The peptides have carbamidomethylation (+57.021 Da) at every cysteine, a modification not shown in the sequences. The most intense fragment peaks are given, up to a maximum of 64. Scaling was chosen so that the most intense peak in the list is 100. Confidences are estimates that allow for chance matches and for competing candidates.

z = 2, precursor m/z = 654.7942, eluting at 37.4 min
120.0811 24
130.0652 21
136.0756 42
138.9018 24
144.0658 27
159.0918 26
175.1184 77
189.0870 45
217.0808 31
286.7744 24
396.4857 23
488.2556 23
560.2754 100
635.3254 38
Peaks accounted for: y1 (175.1184); y4 (488.2556); y5 (635.3254); b2 (217.0808); a2 (189.0870); immonium F (120.0811)
Candidate: DTVDQDFAQNR
Confidence in the match: fairly confident
Formula: C53H81N17O22
Theoretical neutral mass: 1307.5742 Da
Backbone bonds with an ion: 4 of 10
Precursor neutral mass: 1307.574 Da
Residues whose order the peaks leave open: D1-T2, V3-D6, A8-N10

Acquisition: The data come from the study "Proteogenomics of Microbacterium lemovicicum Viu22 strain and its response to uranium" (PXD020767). Sample species: Microbacterium sp. LEw-1055. Shotgun proteomics of the bacterium Microbacterium lemovicicum Viu22 exposed to 10 µM uranyl nitrate versus an untreated control, sampled at 30 min, 4 h and 24 h. Proteins were identified against a database derived from the strain's complete genome. Sample conditions: strain: Viu22. Enzyme used for proteolysis: trypsin. Tandem mass spectra were obtained on Q Exactive HF.